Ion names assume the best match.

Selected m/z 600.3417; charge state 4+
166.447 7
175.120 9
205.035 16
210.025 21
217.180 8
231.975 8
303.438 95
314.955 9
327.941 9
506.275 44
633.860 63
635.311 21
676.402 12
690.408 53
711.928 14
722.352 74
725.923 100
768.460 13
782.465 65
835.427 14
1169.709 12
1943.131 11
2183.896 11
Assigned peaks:
725.923 → b13(2+)
722.352 → y6
782.465 → b14(2+)
633.860 → b11(2+)
690.408 → b12(2+)
506.275 → y4
635.311 → y5
835.427 → y7
175.120 → y1
Call: IREAAIRDVLELALLSEAYPR
P(correct): 0.90
Mods: none
Theoretical neutral mass: 2397.3380 Da
Bonds covered: 8 of 20
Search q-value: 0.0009
Protein match: Exoribonuclease phosphorolytic domain-containing protein (Dvir\GJ23674, B4LWE8)
Protein positions: 79-99
Species: Drosophila virilis
Precursor neutral mass: 2397.338 Da

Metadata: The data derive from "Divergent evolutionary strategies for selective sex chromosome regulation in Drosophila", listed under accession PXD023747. The biological material was derived from Drosophila virilis. Sample details: treatment: FLAG-only control pull-down; extract: anti-FLAG affinity purification, on-bead tryptic digest. Protease: trypsin. MS2 spectra: HCD, acquired on Q Exactive HF.